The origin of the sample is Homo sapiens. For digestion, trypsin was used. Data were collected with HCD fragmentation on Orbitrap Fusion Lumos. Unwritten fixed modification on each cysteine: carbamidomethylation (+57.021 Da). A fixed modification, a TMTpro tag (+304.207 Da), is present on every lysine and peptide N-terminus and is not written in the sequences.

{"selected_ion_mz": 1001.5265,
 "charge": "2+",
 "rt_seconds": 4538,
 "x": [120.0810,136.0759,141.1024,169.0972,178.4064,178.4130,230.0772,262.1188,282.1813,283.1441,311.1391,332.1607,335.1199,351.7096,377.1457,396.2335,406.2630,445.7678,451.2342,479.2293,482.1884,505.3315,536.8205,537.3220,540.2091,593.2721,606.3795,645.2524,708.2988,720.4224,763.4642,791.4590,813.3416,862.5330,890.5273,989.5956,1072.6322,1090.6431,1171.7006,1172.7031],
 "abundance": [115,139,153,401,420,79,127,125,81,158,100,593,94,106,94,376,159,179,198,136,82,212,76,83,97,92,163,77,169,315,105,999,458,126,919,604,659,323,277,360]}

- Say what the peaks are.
  - y(3), 335.1199
- y(4), 482.1884
- y(5), 645.2524
- y(7), 813.3416
- b(1), 406.2630
- b(2), 505.3315
- b(3), 606.3795
- b(4), 720.4224
- b(5), 791.4590
- b(6), 890.5273
- b(7), 989.5956
- b(8), 1090.6431
- b(8)-H2O, 1072.6322
- b(9)-H2O, 1171.7006
- a(5), 763.4642
- a(6), 862.5330
- int(PA-CO), 141.1024
- int(PA), 169.0972
- int(ND), 230.0772
- int(FN), 262.1188
- int(YF-CO), 283.1441
- int(YF), 311.1391
- int(PAY), 332.1607
- int(FND), 377.1457
- int(PAYF), 479.2293
- int(YFND), 540.2091
- int(PAYFN), 593.2721
- int(PAYFND), 708.2988
- F immonium, 120.0810
- Y immonium, 136.0759
- b(9)-H2O 13C, 1172.7031

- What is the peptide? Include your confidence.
  TVTNAVVTVPAYFNDS
Confidence: 0.99
Other possibilities: none